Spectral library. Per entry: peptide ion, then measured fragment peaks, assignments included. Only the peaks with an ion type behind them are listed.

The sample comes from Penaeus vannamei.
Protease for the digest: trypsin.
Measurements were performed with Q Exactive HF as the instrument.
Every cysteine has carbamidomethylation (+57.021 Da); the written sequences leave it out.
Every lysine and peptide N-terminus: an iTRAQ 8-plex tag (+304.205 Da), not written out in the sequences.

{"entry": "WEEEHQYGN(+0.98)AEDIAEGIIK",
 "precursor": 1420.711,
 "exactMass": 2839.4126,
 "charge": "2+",
 "x": [110.071,431.140,451.313,463.292,491.286,564.395,620.329,734.506,739.823,740.321,749.376,850.424,863.552,878.414,888.383,897.371,913.462,934.578,953.918,954.426,987.476,1015.469,1047.660,1125.517,1143.552,1306.600,1362.777,1478.648,1534.854,1793.768],
 "RelativeIntensity": [10,5,100,12,28,41,31,27,9,11,25,16,8,51,6,29,18,7,6,9,13,34,14,6,55,15,14,30,6,9],
 "ann": ["Imm-H","int(N(+0.98)AED)","y1","a1","b1","y2","b2","y4","b9²⁺","b9²⁺ iso1","b3","a4","y5","b4","b12-H2O²⁺","b12²⁺","y14²⁺","y6","b13²⁺","b13²⁺ iso1","a5","b5","y7","b6-H2O","b6","b7","y10","b9","y12","b12"]}
Confidence: almost certain, 98%